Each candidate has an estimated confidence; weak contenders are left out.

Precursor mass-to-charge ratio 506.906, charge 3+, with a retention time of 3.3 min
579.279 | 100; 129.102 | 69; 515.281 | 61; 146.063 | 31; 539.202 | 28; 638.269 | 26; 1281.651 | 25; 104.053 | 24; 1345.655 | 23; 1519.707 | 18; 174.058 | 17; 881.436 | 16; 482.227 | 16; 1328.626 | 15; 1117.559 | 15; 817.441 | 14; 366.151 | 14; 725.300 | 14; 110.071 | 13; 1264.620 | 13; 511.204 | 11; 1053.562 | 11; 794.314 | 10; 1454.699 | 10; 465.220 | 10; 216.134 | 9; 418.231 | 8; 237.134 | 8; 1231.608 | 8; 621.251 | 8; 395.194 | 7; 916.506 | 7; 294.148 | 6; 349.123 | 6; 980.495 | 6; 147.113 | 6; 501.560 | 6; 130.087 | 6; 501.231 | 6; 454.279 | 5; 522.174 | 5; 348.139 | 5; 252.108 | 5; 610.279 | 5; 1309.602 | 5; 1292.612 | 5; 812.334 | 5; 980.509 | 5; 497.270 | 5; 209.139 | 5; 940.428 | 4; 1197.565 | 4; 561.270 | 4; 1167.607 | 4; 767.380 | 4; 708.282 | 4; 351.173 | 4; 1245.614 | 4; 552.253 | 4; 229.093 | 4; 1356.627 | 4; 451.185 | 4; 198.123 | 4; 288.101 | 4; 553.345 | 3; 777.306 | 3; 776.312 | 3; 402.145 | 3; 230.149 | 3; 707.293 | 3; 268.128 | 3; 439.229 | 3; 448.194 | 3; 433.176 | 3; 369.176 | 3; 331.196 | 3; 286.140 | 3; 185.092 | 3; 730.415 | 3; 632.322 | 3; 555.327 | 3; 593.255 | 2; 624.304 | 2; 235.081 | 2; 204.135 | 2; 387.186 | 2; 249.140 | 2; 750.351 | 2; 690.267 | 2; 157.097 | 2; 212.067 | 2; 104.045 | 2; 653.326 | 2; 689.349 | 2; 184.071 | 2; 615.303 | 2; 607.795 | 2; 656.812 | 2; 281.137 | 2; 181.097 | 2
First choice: [+42.0106]-MNNHVSSKPSTM[+15.9949]K
Probability correct: 99%
Elemental formula: C61H103N19O22S2 | Calculated mass: 1517.6966 Da | Matched intensity: 82% | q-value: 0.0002 | Measured neutral mass: 1517.696 Da | Order not shown by the fragments: none
Fragment ions: {"imm. M": 104.05, "imm. H": 110.07, "y_1-18": 129.10, "y_1-17": 130.09, "a_1": 146.06, "y_1": 147.11, "int. PS-28": 157.10, "b_1": 174.06, "int. PS": 185.09, "int. SK-18": 198.12, "int. HV-28": 209.14, "int. SK": 216.13, "int. NN": 229.09, "y_2-64": 230.15, "int. HV": 237.13, "int. NH": 252.11, "int. PST-18": 268.13, "y_5-18^2": 281.14, "int. PST": 286.14, "b_2": 288.10, "y_2": 294.15, "y_3-64": 331.20, "int. NNH": 366.15, "y_3": 395.19, "b_3": 402.15, "y_4-64": 418.23, "int. PSTM[+15.9949]": 433.18, "int. NNHV": 465.22, "y_4": 482.23, "precursor-17^3": 501.23, "precursor-17^3 13C": 501.56, "a_4": 511.20, "y_5-64": 515.28, "b_4-17": 522.17, "b_4": 539.20, "y_5-18": 561.27, "y_5": 579.28, "y_11-17^2": 607.80, "a_5": 610.28, "b_5-17": 621.25, "b_5": 638.27, "b_6-18": 707.29, "b_6-17": 708.28, "b_6": 725.30, "b_7-18": 794.31, "b_7": 812.33, "y_8-64": 817.44, "y_8": 881.44, "y_9-64": 916.51, "b_8": 940.43, "y_9": 980.51, "y_10-64": 1053.56, "y_10": 1117.56, "y_11-64": 1167.61, "y_11": 1231.61, "y_12-64": 1281.65, "y_12-17": 1328.63, "y_12": 1345.66}

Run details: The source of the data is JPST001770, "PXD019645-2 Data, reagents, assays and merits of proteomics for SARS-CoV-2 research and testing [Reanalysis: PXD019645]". The proteins had been digested by trypsin. MS/MS acquired on Orbitrap Fusion Lumos.